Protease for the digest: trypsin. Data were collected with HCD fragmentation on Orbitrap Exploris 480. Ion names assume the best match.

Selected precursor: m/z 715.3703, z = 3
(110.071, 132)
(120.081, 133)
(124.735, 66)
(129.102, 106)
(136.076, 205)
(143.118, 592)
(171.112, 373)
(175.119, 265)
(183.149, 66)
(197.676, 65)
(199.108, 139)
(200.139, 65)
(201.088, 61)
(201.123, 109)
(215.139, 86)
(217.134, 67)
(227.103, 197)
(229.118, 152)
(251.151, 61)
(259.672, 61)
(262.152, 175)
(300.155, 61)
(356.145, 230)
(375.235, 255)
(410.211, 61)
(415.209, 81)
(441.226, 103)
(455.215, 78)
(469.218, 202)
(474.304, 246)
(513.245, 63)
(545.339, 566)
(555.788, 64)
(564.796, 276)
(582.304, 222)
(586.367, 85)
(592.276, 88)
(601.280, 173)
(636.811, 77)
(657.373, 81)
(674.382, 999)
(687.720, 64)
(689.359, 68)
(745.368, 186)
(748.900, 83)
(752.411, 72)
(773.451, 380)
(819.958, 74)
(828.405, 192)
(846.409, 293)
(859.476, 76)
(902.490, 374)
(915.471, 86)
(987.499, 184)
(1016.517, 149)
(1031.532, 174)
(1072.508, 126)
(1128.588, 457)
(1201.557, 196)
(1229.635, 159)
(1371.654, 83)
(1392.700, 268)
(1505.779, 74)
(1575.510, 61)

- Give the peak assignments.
  674.382 is y6, 143.118 is a2, 545.339 is y5, 1128.588 is y10, 773.451 is y7, 902.490 is y8, 171.112 is b2, 564.796 is y10++, 1392.700 is y12, 175.119 is y1, 375.235 is y3, 474.304 is y4, 356.145 is internal-PEE, 582.304 is internal-PAYHL, 136.076 is imm(Y), 469.218 is internal-PAYH, 227.103 is internal-PE, 745.368 is internal-PAYHLY, 987.499 is y17++, 262.152 is y2, 1031.532 is y9, 1229.635 is y11, 229.118 is internal-EV, 1016.517 is b9, 199.108 is internal-TP, 110.071 is imm(H), 201.123 is internal-IS, 915.471 is b8, 1371.654 is b12, 455.215 is internal-PEEV, 1505.779 is y13, 752.411 is b7, 555.788 is y10-H2O++, 251.151 is internal-HL, 300.155 is internal-VEA, 201.088 is internal-EA

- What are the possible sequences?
  VAPAYHLYTPEEVEAVISR
ID confidence: 99%

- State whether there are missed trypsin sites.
  Missed cleavages: none.

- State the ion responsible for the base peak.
  You are looking at y6 at m/z 674.382, which corresponds to the last 6 residues (EAVISR), charge 1+.